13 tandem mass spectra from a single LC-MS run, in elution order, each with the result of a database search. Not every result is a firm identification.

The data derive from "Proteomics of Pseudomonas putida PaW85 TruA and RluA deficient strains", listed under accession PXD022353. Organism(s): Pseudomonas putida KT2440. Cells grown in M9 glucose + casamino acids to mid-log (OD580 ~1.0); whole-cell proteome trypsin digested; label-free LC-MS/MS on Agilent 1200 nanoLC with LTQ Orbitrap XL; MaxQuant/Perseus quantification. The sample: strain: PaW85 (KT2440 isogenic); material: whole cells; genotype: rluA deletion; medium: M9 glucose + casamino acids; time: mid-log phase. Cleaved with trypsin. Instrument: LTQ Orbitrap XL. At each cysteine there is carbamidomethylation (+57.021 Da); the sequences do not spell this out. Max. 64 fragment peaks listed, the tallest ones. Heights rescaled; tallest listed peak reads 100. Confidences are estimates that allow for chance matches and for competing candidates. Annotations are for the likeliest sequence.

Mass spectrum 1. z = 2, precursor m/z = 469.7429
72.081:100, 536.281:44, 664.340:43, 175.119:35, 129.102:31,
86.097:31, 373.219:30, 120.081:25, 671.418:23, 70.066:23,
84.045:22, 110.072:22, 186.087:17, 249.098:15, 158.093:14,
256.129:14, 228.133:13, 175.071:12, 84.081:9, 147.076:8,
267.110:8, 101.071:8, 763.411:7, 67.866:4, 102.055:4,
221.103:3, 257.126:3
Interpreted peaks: 175.119: y1, 373.219: y3, 536.281: y4, 664.340: y5, 763.411: y6, 175.071: b2, 158.093: y1-NH3, 256.129: b3-H2O, 147.076: a2, 228.133: internal VQ, 70.066: imm. P, 72.081: imm. V, 84.045: imm. Q-NH3, 101.071: imm. Q
Matches:
1. SSVQYPTR as its M+1 isotope, near certain
Order not shown by the fragments: P6-T7

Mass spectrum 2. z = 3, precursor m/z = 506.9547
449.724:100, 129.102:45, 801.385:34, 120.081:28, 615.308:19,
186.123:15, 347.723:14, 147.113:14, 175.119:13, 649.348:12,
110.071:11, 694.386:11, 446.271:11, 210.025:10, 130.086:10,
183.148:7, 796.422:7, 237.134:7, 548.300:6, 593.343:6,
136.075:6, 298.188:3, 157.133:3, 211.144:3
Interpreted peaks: 147.113: y1, 548.300: y5, 649.348: y6, 796.422: y7, 237.134: b2, 129.102: y1-H2O, 130.086: y1-NH3, 110.071: imm. H, 120.081: imm. F
Matches:
1. VHKPFIFTSSLNK as its M+1 isotope, very likely
Order not shown by the fragments: V1-H2, K3-I6, S9-N12

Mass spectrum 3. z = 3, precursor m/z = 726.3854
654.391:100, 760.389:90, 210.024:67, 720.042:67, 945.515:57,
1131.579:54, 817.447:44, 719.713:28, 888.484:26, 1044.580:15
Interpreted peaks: 760.389: y7, 888.484: y8, 1131.579: y10, 654.391: b6, 817.447: b7, 945.515: b8, 1044.580: b9, 719.713: precursor-H2O(3+), 720.042: precursor-NH3(3+)
Matches:
1. RLAEIAYQVNEKTENIGAR as its M+2 isotope, likely
2. RLAEIAYQVN(+0.98)EKTENIGAR as its M+1 isotope, long shot
The extra dalton could be deamidation or an isotope peak.

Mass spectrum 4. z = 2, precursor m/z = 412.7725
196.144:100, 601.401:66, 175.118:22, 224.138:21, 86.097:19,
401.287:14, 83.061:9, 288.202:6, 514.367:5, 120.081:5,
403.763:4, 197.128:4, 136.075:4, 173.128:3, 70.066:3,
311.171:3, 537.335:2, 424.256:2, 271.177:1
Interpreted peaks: 175.118: y1, 288.202: y2, 401.287: y3, 514.367: y4, 311.171: b3, 424.256: b4, 537.335: b5, 271.177: y2-NH3, 403.763: precursor-H2O(2+), 70.066: imm. P, 86.097: imm. L/I
Matches:
1. NPVLIIR, near certain
Error: +3.0 ppm; Termini: one end was not made by the enzyme; Order not shown by the fragments: N1-V3

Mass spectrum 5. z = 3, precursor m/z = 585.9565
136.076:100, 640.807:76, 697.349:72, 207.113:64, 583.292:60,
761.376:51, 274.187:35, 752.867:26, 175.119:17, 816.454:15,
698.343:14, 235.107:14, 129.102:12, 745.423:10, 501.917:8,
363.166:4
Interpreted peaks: 175.119: y1, 274.187: y2, 583.292: y9(2+), 640.807: y10(2+), 697.349: y11(2+), 761.376: y12(2+), 235.107: b2, 363.166: b3, 752.867: y12-NH3(2+), 207.113: a2, 136.076: imm. Y
Matches:
1. AYQLN(+0.98)GRECFLEVR, very likely
Error: +3.8 ppm; Order not shown by the fragments: A1-Y2, G6-E12

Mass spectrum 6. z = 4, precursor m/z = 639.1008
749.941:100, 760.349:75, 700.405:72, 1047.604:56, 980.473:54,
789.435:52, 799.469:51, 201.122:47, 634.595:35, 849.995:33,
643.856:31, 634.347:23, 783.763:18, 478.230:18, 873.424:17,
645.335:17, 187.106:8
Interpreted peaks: 643.856: y11(2+), 700.405: y12(2+), 749.941: y13(2+), 799.469: y14(2+), 849.995: y15(2+), 789.435: y21(3+), 187.106: b2, 478.230: b9(2+), 634.347: precursor-H2O(4+), 634.595: precursor-NH3(4+), 201.122: internal TV
Matches:
1. SVSKADEHTVVITLSRPEAPFLR as its M+1 isotope, very likely
Order not shown by the fragments: S1-V2, S3-H8, T13-R23

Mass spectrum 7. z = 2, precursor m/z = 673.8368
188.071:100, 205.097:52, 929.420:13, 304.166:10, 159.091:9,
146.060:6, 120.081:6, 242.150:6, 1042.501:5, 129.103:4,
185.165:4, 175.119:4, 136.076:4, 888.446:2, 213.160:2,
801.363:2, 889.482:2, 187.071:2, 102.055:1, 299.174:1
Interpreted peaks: 205.097: y1, 304.166: y2, 242.150: b2, 299.174: b3, 929.420: b9, 1042.501: b10, 185.165: internal LV-CO, 187.071: internal EG, 213.160: internal LV, 102.055: imm. E, 159.091: imm. W
Matches:
1. LQGVSEEGELVW as its M+1 isotope, very likely
Order not shown by the fragments: L1-Q2, V4-E9

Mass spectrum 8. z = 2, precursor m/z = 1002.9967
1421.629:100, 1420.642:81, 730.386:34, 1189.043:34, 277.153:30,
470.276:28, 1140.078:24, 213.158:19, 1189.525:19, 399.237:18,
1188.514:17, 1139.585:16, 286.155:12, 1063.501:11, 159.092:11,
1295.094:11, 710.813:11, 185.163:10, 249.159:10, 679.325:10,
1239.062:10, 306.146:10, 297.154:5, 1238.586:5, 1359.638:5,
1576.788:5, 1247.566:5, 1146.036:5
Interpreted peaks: 730.386: y7, 1420.642: y13, 710.813: y13(2+), 286.155: b2, 399.237: b3, 470.276: b4, 159.092: imm. W
Matches:
1. WVLALPEFSDDPSRGGEK as its M+2 isotope, very likely
Order not shown by the fragments: W1-V2, P6-D11, P12-K18

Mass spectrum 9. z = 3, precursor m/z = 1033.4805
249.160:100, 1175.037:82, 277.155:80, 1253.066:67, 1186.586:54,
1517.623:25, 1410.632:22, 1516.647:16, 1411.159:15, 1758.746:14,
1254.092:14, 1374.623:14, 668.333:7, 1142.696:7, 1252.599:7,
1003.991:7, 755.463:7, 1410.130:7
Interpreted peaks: 668.333: y5, 1516.647: y12, 1758.746: y14, 1175.037: y19(2+), 1253.066: y21(2+), 1374.623: y23(2+), 1410.130: y24(2+), 277.155: b2, 249.160: a2, 1410.632: y24(2+) M+1
Matches:
1. IYANEGVAQMLFLESDEECEVSYKDR as its M+3 isotope, very likely
Order not shown by the fragments: I1-Y2, N4-E5, G6-V7, A8-F12, L13-E14, S15-V21, S22-R26

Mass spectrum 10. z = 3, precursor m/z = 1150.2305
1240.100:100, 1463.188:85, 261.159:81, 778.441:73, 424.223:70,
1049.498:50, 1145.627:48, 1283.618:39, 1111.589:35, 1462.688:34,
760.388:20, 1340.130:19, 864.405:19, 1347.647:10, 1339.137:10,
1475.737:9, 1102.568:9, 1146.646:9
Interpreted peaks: 760.388: y6, 1475.737: y13, 1240.100: y22(2+), 1283.618: y23(2+), 1347.647: y24(2+), 1462.688: y26(2+), 261.159: b2, 424.223: b3, 1339.137: y24-NH3(2+), 864.405: b7-NH3, 1463.188: y26(2+) M+1
Matches:
1. FIYVTEQSPEGLYMAEIDTESALVVDDKQR as its M+2 isotope, very likely
Order not shown by the fragments: F1-I2, T5-E6, P9-I17, D18-V24, V25-R30

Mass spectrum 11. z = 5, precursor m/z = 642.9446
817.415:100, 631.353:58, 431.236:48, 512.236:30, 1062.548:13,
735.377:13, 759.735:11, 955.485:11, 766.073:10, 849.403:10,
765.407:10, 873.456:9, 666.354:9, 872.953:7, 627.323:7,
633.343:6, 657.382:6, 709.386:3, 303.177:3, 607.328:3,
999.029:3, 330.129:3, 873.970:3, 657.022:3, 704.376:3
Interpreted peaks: 303.177: y2, 431.236: y3, 631.353: y5, 817.415: y7, 765.407: b21(3+)
Matches:
1. YRDSLDDLAHSLKTPLAVLQGVGESLQQR as its M+1 isotope, toss-up

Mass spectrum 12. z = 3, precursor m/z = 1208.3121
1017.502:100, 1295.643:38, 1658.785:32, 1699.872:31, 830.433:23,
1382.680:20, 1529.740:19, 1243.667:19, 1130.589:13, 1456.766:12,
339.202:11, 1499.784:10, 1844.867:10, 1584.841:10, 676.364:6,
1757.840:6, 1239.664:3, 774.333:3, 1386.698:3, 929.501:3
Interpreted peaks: 1017.502: y8, 1130.589: y9, 1243.667: y10, 1456.766: y13, 1584.841: y15, 1239.664: b12, 1499.784: b14, 1699.872: b16, 339.202: internal PIQ
Matches:
1. KILEVGEDNVAAFIAEPIQGAGGVIIPPETYWPK as its M+1 isotope, toss-up

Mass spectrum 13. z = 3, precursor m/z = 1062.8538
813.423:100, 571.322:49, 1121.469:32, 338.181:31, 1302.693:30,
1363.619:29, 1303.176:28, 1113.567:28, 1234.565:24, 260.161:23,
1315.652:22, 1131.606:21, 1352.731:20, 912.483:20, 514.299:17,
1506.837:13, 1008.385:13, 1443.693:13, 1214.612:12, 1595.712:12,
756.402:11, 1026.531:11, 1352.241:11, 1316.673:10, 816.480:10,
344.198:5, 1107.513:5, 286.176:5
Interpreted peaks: 514.299: y5, 571.322: y6, 756.402: y8, 813.423: y9, 912.483: y10, 1026.531: y11, 1113.567: y12, 1214.612: y13, 1315.652: y14, 1008.385: b8, 1121.469: b9, 1234.565: b10, 1363.619: b11, 286.176: y3-NH3
Matches:
1. MLEEQDFDLIEP(+15.99)VFFTTSNVGGQGPNVGK as its M+2 isotope, toss-up
2. M(+15.99)LEEQDFDLIEPVFFTTSNVGGQGPNVGK as its M+2 isotope, toss-up
The fragments leave the site open.